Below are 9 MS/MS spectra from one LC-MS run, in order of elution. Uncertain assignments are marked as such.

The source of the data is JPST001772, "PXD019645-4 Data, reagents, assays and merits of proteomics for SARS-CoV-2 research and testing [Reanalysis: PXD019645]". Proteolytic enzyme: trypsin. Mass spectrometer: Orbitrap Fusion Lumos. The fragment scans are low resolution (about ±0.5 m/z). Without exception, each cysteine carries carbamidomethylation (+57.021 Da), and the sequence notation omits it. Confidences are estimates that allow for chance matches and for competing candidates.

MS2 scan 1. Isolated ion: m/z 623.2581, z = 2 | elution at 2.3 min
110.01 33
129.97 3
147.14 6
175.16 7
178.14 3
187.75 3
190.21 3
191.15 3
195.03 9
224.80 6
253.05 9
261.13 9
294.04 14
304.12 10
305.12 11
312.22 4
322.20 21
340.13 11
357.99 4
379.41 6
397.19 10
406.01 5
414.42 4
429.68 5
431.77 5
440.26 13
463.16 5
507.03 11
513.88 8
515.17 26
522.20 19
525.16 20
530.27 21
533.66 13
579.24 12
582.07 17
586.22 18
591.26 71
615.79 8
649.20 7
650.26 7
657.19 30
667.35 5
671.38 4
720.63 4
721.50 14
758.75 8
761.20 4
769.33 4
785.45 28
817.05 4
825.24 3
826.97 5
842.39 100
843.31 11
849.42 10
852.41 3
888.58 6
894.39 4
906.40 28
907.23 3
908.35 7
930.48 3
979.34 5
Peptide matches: {"DSHGQAAPCM[Oxidation]R": "99%"}
Formula: C47H76N18O18S2
Calculated monoisotopic mass: 1244.5026 Da
Explained intensity: 26%
Cleavages seen: 6 of 10
Observed mass: 1244.502 Da
Peak labels:
| m/z | ion |
|---|---|
| 322.20 | y2 +M[Oxidation]R |
| 579.24 | y4 +PC |
| 849.42 | y7 +QAA |
| 522.20 | y9++ +HG |
| 340.13 | b3 +DSH |
| 397.19 | b4 +G |
| 525.16 | b5 +Q |
| 667.35 | b7 +AA |
| 304.12 | y2-H2O |
| 305.12 | y2-NH3 |
| 649.20 | b7-H2O |
| 312.22 | a3 |
| 906.40 | y8 or b9-H2O |
| 110.01 | immonium H |

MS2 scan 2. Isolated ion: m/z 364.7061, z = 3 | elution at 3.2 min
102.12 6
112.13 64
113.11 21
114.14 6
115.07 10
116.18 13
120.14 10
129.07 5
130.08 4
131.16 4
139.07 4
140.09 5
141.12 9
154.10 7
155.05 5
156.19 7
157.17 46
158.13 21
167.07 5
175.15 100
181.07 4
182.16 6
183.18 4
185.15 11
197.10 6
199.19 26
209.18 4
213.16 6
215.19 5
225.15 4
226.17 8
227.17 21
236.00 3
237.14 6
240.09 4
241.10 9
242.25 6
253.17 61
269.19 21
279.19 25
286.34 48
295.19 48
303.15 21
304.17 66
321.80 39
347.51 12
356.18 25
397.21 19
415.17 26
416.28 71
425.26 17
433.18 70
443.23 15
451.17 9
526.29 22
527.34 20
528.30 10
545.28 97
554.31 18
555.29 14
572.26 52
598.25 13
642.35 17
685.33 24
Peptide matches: unknown
Observed mass: 1091.096 Da

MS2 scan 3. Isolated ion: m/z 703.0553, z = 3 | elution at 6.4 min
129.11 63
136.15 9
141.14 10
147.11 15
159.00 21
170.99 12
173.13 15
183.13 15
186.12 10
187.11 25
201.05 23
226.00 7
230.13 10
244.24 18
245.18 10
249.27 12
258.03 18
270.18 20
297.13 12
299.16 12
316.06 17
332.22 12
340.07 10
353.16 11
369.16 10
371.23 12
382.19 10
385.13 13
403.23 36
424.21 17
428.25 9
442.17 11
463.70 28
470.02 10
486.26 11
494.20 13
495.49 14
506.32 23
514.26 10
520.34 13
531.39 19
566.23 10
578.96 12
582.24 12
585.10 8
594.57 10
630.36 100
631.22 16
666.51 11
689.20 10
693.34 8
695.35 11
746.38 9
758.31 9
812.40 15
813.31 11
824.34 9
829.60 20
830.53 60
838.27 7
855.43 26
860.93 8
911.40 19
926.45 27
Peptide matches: no confident match
Observed mass: 2106.144 Da

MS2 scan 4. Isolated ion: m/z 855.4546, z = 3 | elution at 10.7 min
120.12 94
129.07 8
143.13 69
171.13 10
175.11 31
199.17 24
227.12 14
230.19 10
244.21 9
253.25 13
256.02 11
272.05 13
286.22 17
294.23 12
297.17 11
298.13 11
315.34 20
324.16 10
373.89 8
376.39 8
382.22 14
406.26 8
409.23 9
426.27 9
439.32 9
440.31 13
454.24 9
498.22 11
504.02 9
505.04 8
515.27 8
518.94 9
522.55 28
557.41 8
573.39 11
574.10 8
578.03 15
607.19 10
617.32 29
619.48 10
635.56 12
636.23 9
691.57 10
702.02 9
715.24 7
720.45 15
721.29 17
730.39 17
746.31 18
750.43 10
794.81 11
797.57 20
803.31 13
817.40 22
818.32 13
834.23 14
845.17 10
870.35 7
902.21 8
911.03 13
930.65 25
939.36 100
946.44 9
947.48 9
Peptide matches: {"GDFGPTLGLLRPAPEPEAEGSAVKR": "90%"}
Formula: C113H182N32O36
Calculated monoisotopic mass: 2563.3395 Da
Explained intensity: 34%
Cleavages seen: 7 of 24
Observed mass: 2563.342 Da
Peak labels:
| m/z | ion |
|---|---|
| 175.11 | y1 +R |
| 617.32 | y6 |
| 746.31 | y7 +E |
| 373.89 | y7++ |
| 817.40 | y8 +A |
| 946.44 | y9 +E |
| 635.56 | y12++ +PEP |
| 939.36 | y18++ |
| 797.57 | y15++ or b24+++ |
| 120.12 | immonium F |
| 818.32 | y8 M+1 |

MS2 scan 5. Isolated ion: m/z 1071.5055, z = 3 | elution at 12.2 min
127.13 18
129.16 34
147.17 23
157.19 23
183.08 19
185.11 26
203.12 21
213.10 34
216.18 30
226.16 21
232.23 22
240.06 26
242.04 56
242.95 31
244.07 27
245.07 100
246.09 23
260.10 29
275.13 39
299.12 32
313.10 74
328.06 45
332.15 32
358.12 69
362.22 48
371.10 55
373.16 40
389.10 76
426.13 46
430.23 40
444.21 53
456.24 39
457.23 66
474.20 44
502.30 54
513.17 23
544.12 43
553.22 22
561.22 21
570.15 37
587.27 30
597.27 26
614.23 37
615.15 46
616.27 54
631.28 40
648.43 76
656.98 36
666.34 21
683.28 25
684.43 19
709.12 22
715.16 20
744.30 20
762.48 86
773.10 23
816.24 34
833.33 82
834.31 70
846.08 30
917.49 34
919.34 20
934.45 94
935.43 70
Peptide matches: {"GSDELLSGSVLSSPNSNMSSMVVTANGNDSKK": "90%"}
Formula: C129H218N38O53S2
Calculated monoisotopic mass: 3211.4973 Da
Explained intensity: 31%
Cleavages seen: 11 of 31
Observed mass: 3211.495 Da
Peak labels:
| m/z | ion |
|---|---|
| 147.17 | y1 +K |
| 275.13 | y2 +K |
| 362.22 | y3 +S |
| 648.43 | y6 +GND |
| 762.48 | y7 +N |
| 833.33 | y8 +A |
| 934.45 | y9 +T |
| 260.10 | b3 +GSD |
| 389.10 | b4 +E |
| 502.30 | b5 +L |
| 615.15 | b6 +L |
| 744.30 | y7-H2O |
| 127.13 | b2-H2O |
| 597.27 | b6-H2O |
| 232.23 | a3 |
| 935.43 | y9 M+1 |

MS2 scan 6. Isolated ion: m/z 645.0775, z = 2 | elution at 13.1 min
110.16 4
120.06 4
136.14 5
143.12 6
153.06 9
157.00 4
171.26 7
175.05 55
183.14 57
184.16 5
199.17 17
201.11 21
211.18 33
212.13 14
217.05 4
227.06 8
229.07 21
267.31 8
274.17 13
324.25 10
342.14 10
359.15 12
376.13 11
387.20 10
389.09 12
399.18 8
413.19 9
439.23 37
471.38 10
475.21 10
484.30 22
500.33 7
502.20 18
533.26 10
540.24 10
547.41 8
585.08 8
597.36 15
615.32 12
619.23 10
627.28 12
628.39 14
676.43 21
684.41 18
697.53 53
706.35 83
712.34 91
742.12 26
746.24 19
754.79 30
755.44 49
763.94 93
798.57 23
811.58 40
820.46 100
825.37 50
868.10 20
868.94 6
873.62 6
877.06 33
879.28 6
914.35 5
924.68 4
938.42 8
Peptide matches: no peptide assigned
Observed mass: 1288.140 Da

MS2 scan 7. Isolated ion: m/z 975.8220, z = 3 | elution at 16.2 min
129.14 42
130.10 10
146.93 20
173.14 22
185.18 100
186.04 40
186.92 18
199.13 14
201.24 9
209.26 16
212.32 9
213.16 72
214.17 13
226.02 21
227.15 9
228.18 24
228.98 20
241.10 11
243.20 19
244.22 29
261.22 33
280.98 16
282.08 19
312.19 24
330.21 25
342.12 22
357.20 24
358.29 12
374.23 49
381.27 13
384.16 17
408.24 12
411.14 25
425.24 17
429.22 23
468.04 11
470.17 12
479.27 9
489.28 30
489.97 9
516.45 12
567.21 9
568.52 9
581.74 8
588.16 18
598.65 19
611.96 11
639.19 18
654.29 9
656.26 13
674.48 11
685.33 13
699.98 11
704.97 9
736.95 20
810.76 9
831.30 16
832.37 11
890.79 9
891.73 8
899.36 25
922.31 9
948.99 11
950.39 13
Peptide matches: {"VLESINVQM[Oxidation]DENTLHEILNEVDLNK": "90%"}
Formula: C124H205N33O46S
Calculated monoisotopic mass: 2924.4437 Da
Explained intensity: 36%
Cleavages seen: 8 of 24
Observed mass: 2924.444 Da
Peak labels:
| m/z | ion |
|---|---|
| 261.22 | y2 +NK |
| 374.23 | y3 +L |
| 489.28 | y4 +D |
| 831.30 | y7 +NEV |
| 213.16 | b2 +VL |
| 342.12 | b3 +E |
| 429.22 | b4 +S |
| 656.26 | b6 +IN |
| 129.14 | y1-H2O |
| 357.20 | y3-NH3 |
| 185.18 | a2 |
| 832.37 | y7 M+1 |

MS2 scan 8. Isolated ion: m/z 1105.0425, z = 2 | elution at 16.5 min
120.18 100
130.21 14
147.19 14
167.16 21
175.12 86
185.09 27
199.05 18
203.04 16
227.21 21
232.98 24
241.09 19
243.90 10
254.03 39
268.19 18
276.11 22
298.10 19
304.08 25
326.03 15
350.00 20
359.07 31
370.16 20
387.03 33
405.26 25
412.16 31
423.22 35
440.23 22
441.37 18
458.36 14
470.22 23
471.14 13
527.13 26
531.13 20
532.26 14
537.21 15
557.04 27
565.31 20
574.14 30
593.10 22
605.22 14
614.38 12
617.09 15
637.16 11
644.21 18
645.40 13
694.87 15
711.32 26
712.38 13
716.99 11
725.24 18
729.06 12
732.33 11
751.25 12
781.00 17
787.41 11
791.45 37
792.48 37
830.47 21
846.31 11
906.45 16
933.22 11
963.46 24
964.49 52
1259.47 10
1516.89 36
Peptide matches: {"SSFTPSSPENVIGDFLLQDR": "90%"}
Formula: C97H149N25O34
Calculated monoisotopic mass: 2208.0699 Da
Explained intensity: 25%
Cleavages seen: 4 of 19
Observed mass: 2208.070 Da
Peak labels:
| m/z | ion |
|---|---|
| 791.45 | y6 |
| 906.45 | y7 +D |
| 963.46 | y8 +G |
| 423.22 | b4 |
| 304.08 | b3-H2O |
| 405.26 | b4-H2O |
| 147.19 | a2 |
| 175.12 | y1 or b2 |
| 120.18 | immonium F |

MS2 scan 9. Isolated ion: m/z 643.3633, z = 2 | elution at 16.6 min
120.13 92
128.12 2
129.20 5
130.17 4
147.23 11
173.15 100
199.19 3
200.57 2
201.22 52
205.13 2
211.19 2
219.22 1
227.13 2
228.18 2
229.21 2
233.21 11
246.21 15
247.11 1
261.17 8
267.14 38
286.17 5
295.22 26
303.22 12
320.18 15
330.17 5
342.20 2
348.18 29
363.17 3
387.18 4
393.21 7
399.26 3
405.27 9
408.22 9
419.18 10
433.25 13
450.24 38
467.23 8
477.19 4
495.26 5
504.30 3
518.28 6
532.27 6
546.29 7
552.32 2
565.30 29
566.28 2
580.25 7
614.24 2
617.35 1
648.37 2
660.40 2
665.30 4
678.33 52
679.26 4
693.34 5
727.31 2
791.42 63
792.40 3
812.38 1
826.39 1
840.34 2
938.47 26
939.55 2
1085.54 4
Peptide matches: unidentified
Observed mass: 1284.712 Da